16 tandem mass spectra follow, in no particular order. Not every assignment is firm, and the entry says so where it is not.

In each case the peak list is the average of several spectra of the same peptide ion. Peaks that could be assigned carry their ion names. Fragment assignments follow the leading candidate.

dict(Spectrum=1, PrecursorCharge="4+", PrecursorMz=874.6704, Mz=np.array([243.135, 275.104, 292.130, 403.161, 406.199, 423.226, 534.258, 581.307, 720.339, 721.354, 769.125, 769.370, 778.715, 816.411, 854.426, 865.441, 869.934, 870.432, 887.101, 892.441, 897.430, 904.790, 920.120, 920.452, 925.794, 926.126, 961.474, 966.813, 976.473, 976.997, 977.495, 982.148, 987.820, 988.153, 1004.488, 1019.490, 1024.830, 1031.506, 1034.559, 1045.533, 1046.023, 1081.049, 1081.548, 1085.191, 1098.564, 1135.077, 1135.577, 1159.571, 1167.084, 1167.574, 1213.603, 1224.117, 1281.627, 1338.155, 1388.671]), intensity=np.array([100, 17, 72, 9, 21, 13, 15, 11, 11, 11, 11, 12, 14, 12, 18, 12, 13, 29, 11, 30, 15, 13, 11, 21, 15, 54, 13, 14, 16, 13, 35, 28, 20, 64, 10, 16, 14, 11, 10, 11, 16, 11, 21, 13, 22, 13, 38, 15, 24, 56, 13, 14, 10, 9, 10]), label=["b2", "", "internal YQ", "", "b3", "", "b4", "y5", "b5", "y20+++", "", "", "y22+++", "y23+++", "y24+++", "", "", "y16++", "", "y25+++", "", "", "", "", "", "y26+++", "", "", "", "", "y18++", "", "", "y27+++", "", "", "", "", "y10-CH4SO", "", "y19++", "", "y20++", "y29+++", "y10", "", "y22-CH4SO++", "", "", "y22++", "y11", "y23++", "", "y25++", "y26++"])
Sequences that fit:
#1 LEYQWTNNIGDAHTIGTRPDN[Deamidated]GM[Oxidation]LSLGVSYR	98%

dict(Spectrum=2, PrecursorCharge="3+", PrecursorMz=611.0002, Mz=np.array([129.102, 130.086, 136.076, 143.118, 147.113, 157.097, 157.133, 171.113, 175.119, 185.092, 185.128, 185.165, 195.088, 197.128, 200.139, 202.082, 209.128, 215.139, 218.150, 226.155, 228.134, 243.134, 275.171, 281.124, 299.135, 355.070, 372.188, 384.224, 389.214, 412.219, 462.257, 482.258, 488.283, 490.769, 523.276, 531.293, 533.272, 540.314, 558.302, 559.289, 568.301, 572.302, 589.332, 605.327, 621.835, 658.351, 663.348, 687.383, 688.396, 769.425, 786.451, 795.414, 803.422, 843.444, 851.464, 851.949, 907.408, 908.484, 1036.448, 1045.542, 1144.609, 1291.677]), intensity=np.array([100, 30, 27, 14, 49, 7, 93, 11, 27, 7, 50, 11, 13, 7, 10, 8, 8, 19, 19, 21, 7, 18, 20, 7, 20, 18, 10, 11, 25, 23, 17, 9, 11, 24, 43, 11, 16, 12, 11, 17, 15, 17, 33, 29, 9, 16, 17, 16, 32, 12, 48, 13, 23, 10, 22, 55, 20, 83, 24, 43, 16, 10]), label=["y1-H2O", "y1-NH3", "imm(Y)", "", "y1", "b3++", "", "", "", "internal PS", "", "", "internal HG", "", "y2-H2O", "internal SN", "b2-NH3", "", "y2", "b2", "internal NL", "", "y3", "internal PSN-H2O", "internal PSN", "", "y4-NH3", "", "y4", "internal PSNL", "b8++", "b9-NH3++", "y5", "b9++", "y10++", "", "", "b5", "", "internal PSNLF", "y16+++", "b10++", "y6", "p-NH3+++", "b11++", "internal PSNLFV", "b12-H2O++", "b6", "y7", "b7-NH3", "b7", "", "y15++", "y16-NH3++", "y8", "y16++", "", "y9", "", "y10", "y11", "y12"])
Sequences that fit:
#1 KPSNLFVHGYVTVNGAK	99%

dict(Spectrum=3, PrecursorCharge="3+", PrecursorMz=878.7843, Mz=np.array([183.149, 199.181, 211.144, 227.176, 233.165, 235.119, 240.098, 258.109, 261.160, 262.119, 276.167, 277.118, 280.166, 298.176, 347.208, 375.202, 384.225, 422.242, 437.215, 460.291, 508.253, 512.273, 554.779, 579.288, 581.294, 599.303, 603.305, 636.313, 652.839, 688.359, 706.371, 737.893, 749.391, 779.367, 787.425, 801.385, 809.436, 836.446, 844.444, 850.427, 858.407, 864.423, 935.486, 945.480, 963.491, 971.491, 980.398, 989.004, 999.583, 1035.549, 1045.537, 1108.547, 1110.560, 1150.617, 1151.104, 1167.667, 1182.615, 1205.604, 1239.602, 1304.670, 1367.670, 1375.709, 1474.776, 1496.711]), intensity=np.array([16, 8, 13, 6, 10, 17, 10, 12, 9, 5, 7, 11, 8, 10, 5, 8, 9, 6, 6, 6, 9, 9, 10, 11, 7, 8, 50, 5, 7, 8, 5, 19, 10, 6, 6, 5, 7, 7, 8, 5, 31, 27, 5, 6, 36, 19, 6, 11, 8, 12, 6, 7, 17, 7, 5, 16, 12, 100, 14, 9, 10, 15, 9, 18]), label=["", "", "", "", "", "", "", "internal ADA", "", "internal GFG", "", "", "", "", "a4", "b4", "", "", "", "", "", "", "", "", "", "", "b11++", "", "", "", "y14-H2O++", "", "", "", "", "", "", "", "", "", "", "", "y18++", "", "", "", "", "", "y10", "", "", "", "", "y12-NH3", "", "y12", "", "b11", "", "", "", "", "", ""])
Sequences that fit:
#1 LGFGIYNVHM[Oxidation]GFDPANADALAALLK	60%

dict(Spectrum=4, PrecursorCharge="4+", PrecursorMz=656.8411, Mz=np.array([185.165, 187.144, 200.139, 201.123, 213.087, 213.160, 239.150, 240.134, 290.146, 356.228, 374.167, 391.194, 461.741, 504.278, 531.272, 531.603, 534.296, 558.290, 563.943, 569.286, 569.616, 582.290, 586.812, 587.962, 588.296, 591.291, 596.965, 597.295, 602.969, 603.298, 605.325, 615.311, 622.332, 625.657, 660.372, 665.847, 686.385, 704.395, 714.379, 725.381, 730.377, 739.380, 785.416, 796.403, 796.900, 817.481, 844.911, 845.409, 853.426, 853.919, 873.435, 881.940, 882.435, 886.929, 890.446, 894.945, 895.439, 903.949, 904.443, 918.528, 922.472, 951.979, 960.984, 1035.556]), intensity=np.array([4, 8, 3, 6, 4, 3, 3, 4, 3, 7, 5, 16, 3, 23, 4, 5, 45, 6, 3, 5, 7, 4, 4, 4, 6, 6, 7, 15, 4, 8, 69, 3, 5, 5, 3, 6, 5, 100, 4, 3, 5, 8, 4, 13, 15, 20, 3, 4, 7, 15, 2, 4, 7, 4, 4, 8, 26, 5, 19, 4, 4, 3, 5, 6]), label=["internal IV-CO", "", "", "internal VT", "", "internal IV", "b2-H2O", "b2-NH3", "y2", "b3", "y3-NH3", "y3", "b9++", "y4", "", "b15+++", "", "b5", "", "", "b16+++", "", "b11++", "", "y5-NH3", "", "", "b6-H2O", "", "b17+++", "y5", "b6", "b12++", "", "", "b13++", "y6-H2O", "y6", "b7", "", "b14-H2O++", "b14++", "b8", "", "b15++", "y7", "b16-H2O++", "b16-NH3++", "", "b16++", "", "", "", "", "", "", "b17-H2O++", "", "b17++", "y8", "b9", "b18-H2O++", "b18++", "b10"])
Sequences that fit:
#1 KQVSDGVAHIHASFN[Deamidated]NTIVTITDR	55%
#2 KQVSDGVAHIHASFNN[Deamidated]TIVTITDR	45%

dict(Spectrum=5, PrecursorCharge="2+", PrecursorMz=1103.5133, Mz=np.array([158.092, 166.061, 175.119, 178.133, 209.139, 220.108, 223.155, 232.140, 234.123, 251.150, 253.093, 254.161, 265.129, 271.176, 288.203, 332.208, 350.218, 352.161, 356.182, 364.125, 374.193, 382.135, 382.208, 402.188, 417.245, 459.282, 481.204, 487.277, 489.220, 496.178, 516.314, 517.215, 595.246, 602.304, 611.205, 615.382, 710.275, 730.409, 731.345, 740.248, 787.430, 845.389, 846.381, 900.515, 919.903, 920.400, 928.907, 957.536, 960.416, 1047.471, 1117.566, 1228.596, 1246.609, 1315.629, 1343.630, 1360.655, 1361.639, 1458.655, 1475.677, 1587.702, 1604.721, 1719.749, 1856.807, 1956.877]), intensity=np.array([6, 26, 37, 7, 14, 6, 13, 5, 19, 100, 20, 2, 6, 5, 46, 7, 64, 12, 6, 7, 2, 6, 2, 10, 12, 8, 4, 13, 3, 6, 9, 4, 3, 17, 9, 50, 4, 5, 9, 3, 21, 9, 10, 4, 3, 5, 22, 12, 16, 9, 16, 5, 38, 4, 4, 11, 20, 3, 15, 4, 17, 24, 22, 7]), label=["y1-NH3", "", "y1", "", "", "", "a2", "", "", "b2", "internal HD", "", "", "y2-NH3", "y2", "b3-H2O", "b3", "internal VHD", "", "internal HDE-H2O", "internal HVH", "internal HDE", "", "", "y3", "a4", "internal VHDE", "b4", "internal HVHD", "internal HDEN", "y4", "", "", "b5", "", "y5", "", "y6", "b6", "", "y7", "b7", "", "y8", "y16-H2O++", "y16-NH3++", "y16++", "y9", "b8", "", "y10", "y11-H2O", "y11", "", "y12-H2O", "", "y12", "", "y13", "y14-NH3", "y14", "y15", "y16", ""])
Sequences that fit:
#1 LHVHDENN[Deamidated]EC[Carbamidomethyl]GIGDVVEIR	95%

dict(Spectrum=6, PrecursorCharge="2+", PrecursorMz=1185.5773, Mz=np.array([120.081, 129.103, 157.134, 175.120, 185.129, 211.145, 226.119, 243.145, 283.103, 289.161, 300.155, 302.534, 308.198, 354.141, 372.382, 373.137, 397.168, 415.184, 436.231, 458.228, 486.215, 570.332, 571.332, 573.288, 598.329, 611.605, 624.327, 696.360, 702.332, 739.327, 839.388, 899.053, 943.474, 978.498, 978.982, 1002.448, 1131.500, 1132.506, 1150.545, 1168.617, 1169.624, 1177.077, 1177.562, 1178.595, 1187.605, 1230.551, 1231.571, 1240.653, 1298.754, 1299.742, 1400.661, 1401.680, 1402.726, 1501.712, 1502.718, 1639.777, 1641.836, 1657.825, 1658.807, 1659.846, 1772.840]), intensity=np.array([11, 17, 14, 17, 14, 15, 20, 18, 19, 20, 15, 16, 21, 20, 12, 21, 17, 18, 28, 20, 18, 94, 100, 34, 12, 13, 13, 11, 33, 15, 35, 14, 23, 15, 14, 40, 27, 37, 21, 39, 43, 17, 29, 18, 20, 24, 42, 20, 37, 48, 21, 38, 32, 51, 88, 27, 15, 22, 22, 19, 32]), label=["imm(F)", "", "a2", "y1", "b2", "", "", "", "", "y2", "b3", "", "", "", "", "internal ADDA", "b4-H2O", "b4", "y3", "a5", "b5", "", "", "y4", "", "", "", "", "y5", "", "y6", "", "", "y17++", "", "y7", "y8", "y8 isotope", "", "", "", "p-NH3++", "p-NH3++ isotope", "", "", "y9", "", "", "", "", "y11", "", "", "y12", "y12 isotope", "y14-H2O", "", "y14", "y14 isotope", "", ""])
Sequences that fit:
#1 LADDALNGVTGLVEYHEHFNR	99%

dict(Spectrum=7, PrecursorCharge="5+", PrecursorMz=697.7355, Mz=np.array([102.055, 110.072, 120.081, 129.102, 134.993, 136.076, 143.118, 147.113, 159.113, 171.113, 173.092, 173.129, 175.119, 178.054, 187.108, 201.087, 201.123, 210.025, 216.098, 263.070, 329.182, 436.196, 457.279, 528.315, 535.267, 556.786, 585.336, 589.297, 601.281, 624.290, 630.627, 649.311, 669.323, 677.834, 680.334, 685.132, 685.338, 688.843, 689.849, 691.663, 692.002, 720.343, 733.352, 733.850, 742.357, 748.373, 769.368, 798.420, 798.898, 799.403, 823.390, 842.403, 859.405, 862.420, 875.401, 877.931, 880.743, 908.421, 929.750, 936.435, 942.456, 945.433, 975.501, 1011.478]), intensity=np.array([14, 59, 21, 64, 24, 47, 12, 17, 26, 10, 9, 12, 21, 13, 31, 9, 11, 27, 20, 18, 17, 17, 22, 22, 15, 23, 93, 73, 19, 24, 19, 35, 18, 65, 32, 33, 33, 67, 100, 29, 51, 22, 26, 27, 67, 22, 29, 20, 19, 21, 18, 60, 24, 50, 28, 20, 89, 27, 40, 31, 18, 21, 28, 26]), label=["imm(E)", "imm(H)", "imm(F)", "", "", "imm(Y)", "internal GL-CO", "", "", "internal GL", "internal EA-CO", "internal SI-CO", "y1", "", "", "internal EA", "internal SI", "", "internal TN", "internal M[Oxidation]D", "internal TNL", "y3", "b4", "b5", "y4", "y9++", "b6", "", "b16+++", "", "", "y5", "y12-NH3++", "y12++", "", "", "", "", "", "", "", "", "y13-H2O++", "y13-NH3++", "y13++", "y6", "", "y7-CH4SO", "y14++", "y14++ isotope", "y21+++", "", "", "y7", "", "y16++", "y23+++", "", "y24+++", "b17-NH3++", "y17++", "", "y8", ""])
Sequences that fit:
#1 KTNLAGLM[Oxidation]DGYFHHEASIEGGQHLNVNVM[Oxidation]NR	99%

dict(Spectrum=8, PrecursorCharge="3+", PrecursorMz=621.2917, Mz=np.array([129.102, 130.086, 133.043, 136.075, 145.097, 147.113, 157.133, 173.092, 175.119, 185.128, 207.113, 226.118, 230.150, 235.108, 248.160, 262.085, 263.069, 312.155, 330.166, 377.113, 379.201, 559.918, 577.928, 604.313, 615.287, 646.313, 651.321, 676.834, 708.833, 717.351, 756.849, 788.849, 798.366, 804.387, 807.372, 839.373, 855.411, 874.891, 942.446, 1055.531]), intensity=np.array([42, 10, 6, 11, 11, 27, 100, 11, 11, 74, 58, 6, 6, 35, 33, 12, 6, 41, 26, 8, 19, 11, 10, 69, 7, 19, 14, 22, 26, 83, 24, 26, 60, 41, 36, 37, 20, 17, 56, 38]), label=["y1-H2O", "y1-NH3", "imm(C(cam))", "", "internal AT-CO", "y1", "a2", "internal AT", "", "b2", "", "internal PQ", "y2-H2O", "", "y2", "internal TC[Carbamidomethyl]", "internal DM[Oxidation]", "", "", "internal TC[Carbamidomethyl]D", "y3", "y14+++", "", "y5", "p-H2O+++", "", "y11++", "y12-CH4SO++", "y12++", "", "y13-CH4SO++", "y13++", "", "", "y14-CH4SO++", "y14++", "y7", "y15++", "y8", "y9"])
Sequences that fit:
#1 LATC[Carbamidomethyl]DM[Oxidation]VISHNPQMTK	99%

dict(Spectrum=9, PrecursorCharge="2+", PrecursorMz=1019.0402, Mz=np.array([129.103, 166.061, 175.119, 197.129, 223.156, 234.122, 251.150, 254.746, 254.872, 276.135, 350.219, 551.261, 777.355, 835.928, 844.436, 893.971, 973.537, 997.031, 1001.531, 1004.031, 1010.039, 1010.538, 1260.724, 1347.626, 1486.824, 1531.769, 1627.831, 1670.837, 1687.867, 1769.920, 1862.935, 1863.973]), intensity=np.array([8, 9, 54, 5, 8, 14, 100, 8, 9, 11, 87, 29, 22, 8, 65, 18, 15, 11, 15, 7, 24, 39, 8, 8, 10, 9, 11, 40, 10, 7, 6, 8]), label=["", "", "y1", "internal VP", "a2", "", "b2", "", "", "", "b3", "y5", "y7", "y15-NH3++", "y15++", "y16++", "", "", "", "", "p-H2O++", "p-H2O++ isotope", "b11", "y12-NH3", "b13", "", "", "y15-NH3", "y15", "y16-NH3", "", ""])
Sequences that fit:
#1 LHVPLIC[Carbamidomethyl]ITGRPESSMAR	90%

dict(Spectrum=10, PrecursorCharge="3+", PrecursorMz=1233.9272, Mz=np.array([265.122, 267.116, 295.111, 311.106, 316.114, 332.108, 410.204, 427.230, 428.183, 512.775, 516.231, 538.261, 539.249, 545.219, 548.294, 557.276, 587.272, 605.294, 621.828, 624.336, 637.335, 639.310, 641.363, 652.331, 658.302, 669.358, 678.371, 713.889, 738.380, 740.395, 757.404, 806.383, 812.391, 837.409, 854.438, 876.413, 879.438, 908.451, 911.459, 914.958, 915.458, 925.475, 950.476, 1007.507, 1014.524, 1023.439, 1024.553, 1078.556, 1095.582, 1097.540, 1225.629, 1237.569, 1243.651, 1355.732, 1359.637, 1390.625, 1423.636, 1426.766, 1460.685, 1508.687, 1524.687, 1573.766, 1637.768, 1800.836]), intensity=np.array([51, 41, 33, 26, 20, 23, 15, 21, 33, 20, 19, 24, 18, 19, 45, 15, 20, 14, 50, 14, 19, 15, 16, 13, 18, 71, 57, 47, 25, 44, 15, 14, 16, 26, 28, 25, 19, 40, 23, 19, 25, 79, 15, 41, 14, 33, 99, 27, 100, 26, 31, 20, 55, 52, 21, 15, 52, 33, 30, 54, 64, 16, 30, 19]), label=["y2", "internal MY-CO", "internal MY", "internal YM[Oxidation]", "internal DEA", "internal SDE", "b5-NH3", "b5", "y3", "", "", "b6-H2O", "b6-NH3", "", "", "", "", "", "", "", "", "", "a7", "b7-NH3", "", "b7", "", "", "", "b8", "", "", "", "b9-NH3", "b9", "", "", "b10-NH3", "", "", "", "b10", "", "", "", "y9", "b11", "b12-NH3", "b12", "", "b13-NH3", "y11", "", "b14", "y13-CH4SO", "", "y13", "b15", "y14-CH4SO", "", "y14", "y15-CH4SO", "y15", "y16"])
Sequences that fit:
#1 LGGAQEIANAVAFLASDEAAYITGETLHVNGGMYM[Oxidation]V	90%

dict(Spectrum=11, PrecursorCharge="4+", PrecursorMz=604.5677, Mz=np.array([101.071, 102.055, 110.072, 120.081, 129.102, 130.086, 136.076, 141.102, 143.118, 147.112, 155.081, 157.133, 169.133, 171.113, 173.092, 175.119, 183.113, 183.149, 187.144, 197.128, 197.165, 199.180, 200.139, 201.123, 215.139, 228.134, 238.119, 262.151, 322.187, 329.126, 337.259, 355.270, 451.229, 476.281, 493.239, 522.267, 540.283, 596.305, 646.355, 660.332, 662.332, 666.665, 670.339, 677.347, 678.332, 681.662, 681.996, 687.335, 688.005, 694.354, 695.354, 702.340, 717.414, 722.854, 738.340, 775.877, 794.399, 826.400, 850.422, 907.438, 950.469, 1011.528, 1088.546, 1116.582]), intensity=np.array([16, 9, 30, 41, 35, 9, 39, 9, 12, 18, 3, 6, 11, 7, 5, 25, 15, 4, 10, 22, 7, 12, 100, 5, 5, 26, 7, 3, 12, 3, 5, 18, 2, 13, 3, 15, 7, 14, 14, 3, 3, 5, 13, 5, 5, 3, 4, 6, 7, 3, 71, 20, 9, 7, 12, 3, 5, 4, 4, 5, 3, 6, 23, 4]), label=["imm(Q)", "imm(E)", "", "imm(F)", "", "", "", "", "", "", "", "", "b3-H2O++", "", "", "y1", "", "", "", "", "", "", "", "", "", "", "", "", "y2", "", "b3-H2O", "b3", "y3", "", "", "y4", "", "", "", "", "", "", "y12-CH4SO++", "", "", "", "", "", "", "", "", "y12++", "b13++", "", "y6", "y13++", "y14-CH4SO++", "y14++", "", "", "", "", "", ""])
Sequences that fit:
#1 KLIPPSQTFPRPAPM[Oxidation]SEAEFR	99%

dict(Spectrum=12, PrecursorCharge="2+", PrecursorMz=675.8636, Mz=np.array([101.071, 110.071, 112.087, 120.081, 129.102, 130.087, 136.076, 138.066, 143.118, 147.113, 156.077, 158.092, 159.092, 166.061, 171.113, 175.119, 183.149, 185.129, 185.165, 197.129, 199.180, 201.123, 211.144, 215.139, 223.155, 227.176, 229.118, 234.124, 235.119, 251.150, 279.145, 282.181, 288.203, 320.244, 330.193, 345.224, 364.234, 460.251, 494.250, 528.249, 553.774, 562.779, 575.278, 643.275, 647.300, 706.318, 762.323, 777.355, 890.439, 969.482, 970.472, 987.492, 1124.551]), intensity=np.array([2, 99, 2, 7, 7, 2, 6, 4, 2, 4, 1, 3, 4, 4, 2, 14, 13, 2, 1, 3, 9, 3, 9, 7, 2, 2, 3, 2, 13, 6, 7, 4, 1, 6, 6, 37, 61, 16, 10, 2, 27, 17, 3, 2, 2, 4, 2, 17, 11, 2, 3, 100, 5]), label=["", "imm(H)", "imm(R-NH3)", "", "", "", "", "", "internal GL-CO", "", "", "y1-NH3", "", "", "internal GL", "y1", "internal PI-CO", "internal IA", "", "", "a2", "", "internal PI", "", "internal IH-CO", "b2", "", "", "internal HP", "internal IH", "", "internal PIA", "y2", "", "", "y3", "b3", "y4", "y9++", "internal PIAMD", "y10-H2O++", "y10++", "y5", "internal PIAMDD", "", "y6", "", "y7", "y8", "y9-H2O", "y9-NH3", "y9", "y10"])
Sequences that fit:
#1 LIHPIAMDDGLR	99%

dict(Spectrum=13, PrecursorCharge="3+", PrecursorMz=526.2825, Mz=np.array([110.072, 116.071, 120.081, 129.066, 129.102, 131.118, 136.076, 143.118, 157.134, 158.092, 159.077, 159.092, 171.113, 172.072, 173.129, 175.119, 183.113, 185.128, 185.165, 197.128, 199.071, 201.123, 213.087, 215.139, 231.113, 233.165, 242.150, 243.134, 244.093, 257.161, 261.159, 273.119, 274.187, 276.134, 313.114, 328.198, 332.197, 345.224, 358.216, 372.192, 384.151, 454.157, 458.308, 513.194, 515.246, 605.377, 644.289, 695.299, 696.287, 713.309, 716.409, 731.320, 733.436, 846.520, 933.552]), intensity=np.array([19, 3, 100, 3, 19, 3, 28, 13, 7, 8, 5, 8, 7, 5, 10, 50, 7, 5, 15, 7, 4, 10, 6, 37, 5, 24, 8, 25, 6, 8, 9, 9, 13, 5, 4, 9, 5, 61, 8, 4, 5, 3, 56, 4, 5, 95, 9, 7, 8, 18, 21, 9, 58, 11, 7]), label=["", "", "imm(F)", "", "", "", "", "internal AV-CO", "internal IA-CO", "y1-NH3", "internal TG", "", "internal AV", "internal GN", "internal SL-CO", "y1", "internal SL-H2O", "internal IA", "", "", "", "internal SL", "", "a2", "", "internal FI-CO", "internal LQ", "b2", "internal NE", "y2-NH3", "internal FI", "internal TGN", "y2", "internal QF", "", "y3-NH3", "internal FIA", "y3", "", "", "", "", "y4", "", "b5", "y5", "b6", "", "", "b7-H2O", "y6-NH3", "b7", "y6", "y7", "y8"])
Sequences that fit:
#1 LETGNESLQFIAVR	99%

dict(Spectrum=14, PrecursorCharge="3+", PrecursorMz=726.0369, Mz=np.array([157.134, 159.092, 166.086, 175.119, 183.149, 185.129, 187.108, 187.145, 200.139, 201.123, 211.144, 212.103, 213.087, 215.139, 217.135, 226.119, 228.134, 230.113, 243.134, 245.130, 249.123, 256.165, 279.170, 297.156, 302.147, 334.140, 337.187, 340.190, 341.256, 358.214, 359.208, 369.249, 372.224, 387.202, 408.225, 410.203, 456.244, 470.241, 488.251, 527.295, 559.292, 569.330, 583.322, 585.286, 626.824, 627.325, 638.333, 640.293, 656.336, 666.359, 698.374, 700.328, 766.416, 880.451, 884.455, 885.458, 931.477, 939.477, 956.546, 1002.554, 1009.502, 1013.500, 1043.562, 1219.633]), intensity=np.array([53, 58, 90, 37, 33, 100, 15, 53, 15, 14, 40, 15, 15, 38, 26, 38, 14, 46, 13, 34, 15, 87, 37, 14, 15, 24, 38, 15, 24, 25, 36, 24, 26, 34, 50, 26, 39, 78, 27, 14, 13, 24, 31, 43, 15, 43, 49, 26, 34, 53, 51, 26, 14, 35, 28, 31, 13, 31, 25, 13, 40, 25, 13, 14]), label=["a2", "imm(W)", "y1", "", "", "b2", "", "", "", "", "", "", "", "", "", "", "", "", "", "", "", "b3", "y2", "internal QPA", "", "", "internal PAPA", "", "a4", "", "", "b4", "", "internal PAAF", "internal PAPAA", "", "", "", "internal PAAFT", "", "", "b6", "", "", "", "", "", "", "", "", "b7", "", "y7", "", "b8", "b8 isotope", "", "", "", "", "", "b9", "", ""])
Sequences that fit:
#1 LAAIEAEWETQPAPAAFTLF	99%

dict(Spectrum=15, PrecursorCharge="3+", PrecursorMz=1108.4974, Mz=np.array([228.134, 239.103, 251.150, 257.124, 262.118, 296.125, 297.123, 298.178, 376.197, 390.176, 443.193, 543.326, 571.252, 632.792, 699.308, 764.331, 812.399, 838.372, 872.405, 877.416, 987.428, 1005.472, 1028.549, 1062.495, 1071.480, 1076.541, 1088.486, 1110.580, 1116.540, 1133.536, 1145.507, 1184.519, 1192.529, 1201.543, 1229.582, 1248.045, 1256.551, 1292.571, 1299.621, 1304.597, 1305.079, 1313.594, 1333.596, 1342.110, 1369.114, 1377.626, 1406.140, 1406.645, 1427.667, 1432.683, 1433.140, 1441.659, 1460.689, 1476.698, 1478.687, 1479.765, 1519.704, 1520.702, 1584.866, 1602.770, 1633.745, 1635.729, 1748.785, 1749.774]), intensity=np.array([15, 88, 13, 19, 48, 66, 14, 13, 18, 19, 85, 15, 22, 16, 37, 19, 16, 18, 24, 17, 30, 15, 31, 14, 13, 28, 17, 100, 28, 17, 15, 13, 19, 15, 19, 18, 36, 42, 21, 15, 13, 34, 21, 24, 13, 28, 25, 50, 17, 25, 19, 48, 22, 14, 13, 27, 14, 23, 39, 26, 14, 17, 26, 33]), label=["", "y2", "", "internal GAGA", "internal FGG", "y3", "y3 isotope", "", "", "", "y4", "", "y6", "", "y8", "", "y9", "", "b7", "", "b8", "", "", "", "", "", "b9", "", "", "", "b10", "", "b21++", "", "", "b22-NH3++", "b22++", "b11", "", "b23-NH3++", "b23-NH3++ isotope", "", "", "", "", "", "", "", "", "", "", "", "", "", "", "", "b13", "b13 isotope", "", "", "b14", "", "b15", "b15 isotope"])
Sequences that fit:
#1 LGWSQYHDTGFINNN[Deamidated]GPTHENQLGAGAFGGY	80%
#2 LGWSQYHDTGFINNNGPTHEN[Deamidated]QLGAGAFGGY	10%

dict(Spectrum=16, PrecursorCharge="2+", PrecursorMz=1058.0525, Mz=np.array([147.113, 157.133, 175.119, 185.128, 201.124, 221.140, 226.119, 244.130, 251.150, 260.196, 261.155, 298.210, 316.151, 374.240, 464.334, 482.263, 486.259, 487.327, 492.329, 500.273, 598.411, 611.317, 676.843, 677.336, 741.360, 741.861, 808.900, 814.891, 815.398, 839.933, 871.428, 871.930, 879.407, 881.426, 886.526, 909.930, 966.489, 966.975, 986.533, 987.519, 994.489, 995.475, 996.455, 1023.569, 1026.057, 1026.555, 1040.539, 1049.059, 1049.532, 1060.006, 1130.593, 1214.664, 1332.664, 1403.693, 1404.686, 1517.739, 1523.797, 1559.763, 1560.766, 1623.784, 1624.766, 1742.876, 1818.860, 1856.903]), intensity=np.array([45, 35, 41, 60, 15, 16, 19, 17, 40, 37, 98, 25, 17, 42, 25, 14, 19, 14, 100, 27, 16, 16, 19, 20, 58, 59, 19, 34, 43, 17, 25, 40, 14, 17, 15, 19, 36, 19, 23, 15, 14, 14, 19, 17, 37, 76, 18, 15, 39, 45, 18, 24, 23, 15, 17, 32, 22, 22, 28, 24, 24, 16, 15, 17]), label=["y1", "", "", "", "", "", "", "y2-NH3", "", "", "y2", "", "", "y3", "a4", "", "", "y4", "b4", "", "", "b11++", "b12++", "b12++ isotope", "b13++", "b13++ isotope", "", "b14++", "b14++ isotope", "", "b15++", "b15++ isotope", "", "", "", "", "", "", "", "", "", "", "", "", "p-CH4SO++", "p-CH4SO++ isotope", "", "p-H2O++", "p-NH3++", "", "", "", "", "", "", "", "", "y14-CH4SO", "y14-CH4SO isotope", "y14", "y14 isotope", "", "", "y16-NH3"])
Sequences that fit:
#1 KIIHPM[Oxidation]GEIDAMEFLINK	70%
#2 KIIHPMGEIDAM[Oxidation]EFLINK	20%

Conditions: The sample was prepared from Escherichia coli. Peptide fragmentation: HCD.